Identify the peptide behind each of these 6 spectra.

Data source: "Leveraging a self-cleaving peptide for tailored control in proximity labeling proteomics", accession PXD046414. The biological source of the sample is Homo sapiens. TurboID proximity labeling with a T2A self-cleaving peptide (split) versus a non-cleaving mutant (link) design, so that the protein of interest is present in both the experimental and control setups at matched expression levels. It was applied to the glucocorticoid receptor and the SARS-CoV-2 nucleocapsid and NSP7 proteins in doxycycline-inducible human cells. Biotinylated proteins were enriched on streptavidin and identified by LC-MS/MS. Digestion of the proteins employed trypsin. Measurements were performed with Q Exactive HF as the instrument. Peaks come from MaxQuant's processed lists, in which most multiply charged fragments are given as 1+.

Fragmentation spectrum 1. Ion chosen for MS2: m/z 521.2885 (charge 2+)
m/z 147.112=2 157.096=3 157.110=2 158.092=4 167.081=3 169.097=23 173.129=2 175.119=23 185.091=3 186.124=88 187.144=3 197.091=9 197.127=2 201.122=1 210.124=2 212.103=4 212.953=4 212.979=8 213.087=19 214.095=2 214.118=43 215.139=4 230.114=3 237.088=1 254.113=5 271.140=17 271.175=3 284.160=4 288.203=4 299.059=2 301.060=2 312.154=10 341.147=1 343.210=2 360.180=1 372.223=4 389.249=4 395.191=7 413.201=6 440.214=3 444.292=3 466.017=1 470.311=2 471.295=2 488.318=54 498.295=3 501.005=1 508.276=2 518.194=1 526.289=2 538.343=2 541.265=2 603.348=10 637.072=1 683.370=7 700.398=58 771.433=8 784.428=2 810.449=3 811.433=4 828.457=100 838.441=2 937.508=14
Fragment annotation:
- 175.119: y(1)
- 288.203: y(2)
- 389.249: y(3)
- 488.318: y(4)
- 603.348: y(5)
- 700.398: y(6)
- 771.433: y(7)
- 828.457: y(8)
- 214.118: b(2)
- 271.140: b(3)
- 157.110: y(1)-18
- 158.092: y(1)-17
- 271.175: y(2)-17
- 372.223: y(3)-17
- 470.311: y(4)-18
- 471.295: y(4)-17
- 683.370: y(6)-17
- 810.449: y(8)-18
- 811.433: y(8)-17
- 197.091: b(2)-17
- 254.113: b(3)-17
- 186.124: a(2)
- 157.096: internal-VG
- 169.097: internal-AP
- 173.129: internal-VT-28
- 185.091: internal-PD-28
- 187.144: internal-TL-28
- 197.127: internal-TL-18
- 201.122: internal-VT
- 213.087: internal-PD
- 215.139: internal-TL
- 312.154: internal-PDV
- 341.147: internal-GAPD
- 413.201: internal-PDVT
- 526.289: internal-PDVTL
Best hit: NVGAPDVTLR
Estimated probability: 99%
Monoisotopic mass: 1040.5615 Da; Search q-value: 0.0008; Protein's organism: Homo sapiens; Peptide ends: one end was not made by the enzyme

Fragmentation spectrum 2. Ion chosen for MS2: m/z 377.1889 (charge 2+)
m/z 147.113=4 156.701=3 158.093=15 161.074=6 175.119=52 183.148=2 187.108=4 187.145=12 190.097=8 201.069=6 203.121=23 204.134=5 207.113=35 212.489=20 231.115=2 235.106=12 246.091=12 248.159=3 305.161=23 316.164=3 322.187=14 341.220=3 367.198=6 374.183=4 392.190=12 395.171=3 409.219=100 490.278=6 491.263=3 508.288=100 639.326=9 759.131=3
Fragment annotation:
- 175.119: y(1)
- 322.187: y(2)
- 409.219: y(3)
- 508.288: y(4)
- 639.326: y(5)
- 246.091: b(3)
- 158.093: y(1)-17
- 305.161: y(2)-17
- 392.190: y(3)-17
- 490.278: y(4)-18
- 491.263: y(4)-17
- 187.108: internal-VS
- 203.121: internal-MV-28
- 207.113: internal-SF-28
- 231.115: internal-MV
- 235.106: internal-SF
Best hit: GGMVSFR
Estimated probability: 99%
Monoisotopic mass: 752.3639 Da; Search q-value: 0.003; Protein's organism: Homo sapiens; Peptide ends: one end was not made by the enzyme

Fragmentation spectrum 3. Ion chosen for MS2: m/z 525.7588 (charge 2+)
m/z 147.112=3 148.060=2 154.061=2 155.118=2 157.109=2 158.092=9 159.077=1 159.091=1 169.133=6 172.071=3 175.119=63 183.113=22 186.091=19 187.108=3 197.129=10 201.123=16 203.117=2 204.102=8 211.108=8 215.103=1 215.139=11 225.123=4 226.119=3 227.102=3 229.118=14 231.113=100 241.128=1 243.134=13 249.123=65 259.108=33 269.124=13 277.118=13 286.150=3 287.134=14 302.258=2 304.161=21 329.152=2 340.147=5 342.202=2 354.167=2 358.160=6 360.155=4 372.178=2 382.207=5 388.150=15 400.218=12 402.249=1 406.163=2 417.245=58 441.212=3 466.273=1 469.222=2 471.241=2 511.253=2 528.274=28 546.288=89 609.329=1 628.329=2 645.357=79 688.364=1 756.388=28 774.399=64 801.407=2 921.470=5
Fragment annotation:
- 175.119: y(1)
- 304.161: y(2)
- 417.245: y(3)
- 546.288: y(4)
- 645.357: y(5)
- 774.399: y(6)
- 921.470: y(7)
- 277.118: b(2)
- 406.163: b(3)
- 157.109: y(1)-18
- 158.092: y(1)-17
- 286.150: y(2)-18
- 287.134: y(2)-17
- 400.218: y(3)-17
- 528.274: y(4)-18
- 628.329: y(5)-17
- 756.388: y(6)-18
- 259.108: b(2)-18
- 388.150: b(3)-18
- 249.123: a(2)
- 201.123: internal-EV-28
- 211.108: internal-EV-18
- 215.139: internal-EL-28
- 225.123: internal-EL-18
- 229.118: internal-EV
- 243.134: internal-EL
- 342.202: internal-VEL
- 354.167: internal-ELE-18
- 358.160: internal-EVE
- 372.178: internal-ELE
- 471.241: internal-EVEL
Best hit: EFEVELER
Estimated probability: 99%
Monoisotopic mass: 1049.5029 Da; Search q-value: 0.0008; Protein's organism: Homo sapiens; Peptide ends: one end was not made by the enzyme

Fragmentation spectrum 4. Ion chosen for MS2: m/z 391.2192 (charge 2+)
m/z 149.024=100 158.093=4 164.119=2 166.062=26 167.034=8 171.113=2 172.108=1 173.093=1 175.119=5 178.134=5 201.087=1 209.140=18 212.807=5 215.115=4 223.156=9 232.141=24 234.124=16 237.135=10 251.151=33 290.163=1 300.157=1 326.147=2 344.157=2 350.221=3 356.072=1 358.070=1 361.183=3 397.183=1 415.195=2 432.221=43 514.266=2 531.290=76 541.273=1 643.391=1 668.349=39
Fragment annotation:
- 175.119: y(1)
- 232.141: y(2)
- 361.183: y(3)
- 432.221: y(4)
- 531.290: y(5)
- 668.349: y(6)
- 251.151: b(2)
- 350.221: b(3)
- 158.093: y(1)-17
- 215.115: y(2)-17
- 344.157: y(3)-17
- 415.195: y(4)-17
- 514.266: y(5)-17
- 223.156: a(2)
- 171.113: internal-VA
- 173.093: internal-AE-28
- 201.087: internal-AE
- 209.140: internal-HV-28
- 237.135: internal-HV
- 300.157: internal-VAE
Best hit: IHVAEGR
Estimated probability: 99%
Monoisotopic mass: 780.4242 Da; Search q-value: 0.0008; Protein's organism: Homo sapiens; Peptide ends: one end was not made by the enzyme

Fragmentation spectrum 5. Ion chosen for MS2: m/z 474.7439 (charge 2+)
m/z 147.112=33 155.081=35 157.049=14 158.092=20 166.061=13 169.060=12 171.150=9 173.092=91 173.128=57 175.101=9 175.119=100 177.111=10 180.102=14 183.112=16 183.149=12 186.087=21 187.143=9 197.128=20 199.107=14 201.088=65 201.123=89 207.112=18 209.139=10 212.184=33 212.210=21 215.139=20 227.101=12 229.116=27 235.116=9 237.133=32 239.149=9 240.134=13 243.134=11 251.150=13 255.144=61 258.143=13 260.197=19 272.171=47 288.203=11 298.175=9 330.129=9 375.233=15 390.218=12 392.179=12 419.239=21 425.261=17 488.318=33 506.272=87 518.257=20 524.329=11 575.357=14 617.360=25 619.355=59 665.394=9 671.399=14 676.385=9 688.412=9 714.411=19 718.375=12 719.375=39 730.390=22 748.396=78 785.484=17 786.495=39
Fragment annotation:
- 175.119: y(1)
- 272.171: y(2)
- 419.239: y(3)
- 506.272: y(4)
- 619.355: y(5)
- 748.396: y(6)
- 201.088: b(2)
- 330.129: b(3)
- 158.092: y(1)-17
- 255.144: y(2)-17
- 730.390: y(6)-18
- 173.092: a(2)
Best hit: AEELSFPR
Estimated probability: 99%
Monoisotopic mass: 947.4712 Da; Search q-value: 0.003; Protein's organism: Homo sapiens; Peptide ends: one end was not made by the enzyme

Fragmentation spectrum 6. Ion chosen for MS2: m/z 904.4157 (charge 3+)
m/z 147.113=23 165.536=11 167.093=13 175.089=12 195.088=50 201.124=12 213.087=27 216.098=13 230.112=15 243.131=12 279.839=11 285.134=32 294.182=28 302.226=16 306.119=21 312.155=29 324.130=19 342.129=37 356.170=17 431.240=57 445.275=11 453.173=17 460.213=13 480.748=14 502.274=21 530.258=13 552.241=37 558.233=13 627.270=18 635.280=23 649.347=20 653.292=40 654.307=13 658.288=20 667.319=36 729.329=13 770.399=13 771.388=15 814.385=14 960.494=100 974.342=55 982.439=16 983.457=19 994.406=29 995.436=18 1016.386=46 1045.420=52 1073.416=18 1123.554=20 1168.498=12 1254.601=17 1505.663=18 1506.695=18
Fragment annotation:
- 147.113: y(1)
- 294.182: y(2)
- 431.240: y(3)
- 502.274: y(4)
- 649.347: y(5)
- 960.494: y(8)
- 480.748: y(8)(2+)
- 1123.554: y(9)
- 1254.601: y(10)
- 195.088: b(2)
- 324.130: b(3)
- 453.173: b(4)
- 552.241: b(5)
- 653.292: b(6)
- 1016.386: b(9)
- 558.233: b(10)(2+)
- 658.288: b(12)(2+)
- 729.329: b(14)(2+)
- 243.131: y(4)-17(2+)
- 654.307: y(11)-18(2+)
- 306.119: b(3)-18
- 635.280: b(6)-18
- 167.093: a(2)
- 201.124: internal-VT
- 213.087: internal-PD
- 230.112: internal-SAA
- 285.134: internal-HF
- 312.155: internal-PDV
- 356.170: internal-FAH
- 530.258: internal-PDVFA
- 667.319: internal-PDVFAH
Best hit: HGEEVTPEDVLSAAMYPDVFAHFK + a sodium ion in place of a proton (+21.982 Da) (site open)
Estimated probability: 90%
Protein's organism: Homo sapiens